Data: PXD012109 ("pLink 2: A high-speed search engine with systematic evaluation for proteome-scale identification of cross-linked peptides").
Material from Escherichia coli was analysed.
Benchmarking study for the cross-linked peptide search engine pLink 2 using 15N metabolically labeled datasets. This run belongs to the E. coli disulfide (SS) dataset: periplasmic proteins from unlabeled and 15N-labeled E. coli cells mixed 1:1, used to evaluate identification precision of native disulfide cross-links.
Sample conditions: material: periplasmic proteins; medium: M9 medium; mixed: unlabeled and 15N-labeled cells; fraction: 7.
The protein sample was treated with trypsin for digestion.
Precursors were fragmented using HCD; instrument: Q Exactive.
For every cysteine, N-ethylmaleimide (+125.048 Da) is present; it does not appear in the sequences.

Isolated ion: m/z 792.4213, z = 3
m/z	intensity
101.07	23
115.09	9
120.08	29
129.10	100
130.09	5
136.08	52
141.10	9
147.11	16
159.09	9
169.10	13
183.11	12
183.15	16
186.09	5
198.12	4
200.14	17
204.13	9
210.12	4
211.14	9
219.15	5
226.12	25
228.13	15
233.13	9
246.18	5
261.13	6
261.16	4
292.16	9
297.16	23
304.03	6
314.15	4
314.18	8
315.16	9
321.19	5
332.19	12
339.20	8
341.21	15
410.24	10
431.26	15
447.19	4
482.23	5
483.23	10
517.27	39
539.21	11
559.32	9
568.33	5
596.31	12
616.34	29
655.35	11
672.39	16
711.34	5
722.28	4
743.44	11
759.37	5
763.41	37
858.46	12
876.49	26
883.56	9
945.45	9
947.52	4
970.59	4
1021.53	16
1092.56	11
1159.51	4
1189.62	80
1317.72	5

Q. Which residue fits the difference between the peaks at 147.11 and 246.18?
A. The residue matching the gap of 99.07 is valine (V), residue mass 99.07.

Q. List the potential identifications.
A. LPQAWLDAYKPAYDALQGQVK, probability 0.99

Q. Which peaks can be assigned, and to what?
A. 101.07 Imm-Q, 129.10 y1-H2O, 130.09 y1-NH3, 136.08 Imm-Y, 147.11 y1, 159.09 Imm-W, 183.15 a2, 211.14 b2, 246.18 y2, 297.16 internal-PQA, 314.15 internal-QGQ, 321.19 b3-H2O, 339.20 b3, 410.24 b4, 431.26 y4, 447.19 internal-PAYD, 483.23 internal-PQAW, 559.32 y5, 568.33 a5, 596.31 b5, 711.34 internal-PQAWLD, 743.44 y7, 858.46 y8, 1021.53 y9, 1092.56 y10, 1189.62 y11, 1317.72 y12

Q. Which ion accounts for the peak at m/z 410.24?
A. mz=410.24; ion=b4; description=the first 4 residues (LPQA), charge 1+

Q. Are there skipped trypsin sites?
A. None present.

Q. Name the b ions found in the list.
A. b2, b3, b4 and b5.